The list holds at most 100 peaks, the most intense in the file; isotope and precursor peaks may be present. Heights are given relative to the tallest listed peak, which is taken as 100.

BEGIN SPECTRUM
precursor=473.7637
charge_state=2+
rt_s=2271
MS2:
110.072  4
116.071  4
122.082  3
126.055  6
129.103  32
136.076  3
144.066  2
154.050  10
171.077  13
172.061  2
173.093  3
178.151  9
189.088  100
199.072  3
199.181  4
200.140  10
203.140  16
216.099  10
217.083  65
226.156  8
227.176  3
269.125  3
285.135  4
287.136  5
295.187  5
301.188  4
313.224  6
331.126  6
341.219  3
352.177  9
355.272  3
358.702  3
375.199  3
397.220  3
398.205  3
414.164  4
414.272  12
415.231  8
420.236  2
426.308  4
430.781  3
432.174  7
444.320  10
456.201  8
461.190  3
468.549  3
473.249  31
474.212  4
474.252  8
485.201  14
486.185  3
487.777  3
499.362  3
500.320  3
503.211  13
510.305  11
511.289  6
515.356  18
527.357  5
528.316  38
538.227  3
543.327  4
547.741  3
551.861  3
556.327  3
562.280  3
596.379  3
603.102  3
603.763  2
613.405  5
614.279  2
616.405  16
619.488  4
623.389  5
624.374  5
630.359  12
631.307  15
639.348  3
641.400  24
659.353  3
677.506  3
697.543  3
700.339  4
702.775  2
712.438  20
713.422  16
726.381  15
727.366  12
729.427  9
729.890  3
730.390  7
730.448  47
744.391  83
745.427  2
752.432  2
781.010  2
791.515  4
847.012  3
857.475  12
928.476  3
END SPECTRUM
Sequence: SENTAKILA, firm
PTMs: none | Chemical formula: C40H71N11O15 | Precursor error: -0.3 ppm | Explained intensity: 59% | Cleavages seen: 7 of 8 | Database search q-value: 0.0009 | Precursor neutral mass: 945.513 Da | Order not shown by the fragments: S1-E2
Assignments:
y2: 203.140
y4: 444.320
y5: 515.356
y6: 616.405
y7: 730.448
b2: 217.083
b3: 331.126
b4: 432.174
b5: 503.211
b6: 631.307
b7: 744.391
b8: 857.475
y4-H2O: 426.308
y7-H2O: 712.438
y7-NH3: 713.422
b2-H2O: 199.072
b4-H2O: 414.164
b5-H2O: 485.201
b5-NH3: 486.185
b6-NH3: 614.279
b7-H2O: 726.381
b7-NH3: 727.366
b8-H2O^2: 420.236
a2: 189.088
internal TA: 173.093
internal IL-CO: 199.181
internal AK: 200.140
internal NT: 216.099
internal IL: 227.176
internal NTA-H2O: 269.125
internal NTA: 287.136
internal TAK: 301.188
internal AKI: 313.224
internal KIL: 355.272
internal TAKI: 414.272
internal NTAK: 415.231

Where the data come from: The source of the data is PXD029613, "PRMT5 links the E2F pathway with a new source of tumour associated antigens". The material is from Homo sapiens. Sample details: strain: HCT116; material: colon cancer cells. No enzymatic digestion preceded the measurement of these peptides. Acquisition instrument: Orbitrap Fusion Lumos.